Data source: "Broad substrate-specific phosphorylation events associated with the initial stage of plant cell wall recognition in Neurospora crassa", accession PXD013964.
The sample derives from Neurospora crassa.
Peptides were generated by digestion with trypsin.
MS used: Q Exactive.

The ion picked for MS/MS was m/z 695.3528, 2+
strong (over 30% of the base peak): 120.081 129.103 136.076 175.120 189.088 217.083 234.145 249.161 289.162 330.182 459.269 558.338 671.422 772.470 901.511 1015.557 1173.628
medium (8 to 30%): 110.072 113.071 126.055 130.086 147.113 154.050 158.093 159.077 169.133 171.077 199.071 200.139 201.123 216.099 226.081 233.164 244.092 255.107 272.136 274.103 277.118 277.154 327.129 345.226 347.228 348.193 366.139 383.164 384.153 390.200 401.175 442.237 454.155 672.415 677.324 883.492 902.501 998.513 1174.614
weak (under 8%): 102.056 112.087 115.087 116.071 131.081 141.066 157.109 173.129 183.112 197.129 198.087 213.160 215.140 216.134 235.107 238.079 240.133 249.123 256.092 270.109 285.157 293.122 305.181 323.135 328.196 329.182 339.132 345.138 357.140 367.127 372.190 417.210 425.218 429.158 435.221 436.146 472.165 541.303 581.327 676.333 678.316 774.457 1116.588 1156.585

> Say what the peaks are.
102.056 imm E, 112.087 imm R-NH3, 131.081 internal GT-CO, 141.066 internal GT-H2O, 157.109 y1-H2O, 158.093 y1-NH3, 159.077 internal GT, 175.120 y1, 189.088 a2, 197.129 internal TL-H2O, 198.087 internal TN-H2O, 199.071 b2-H2O, 213.160 internal LV, 215.140 internal TL, 216.099 internal TN, 217.083 b2, 226.081 internal NE-H2O, 244.092 internal NE, 256.092 b3-H2O, 274.103 b3, 285.157 internal NGI, 328.196 y3-NH3, 345.226 y3, 357.140 b4-H2O, 459.269 y4, 472.165 b5-NH3, 558.338 y5, 671.422 y6, 772.470 y7, 901.511 y8, 1015.557 y9, 1173.628 y11

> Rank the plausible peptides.
SEGTNETLVNGIR 99%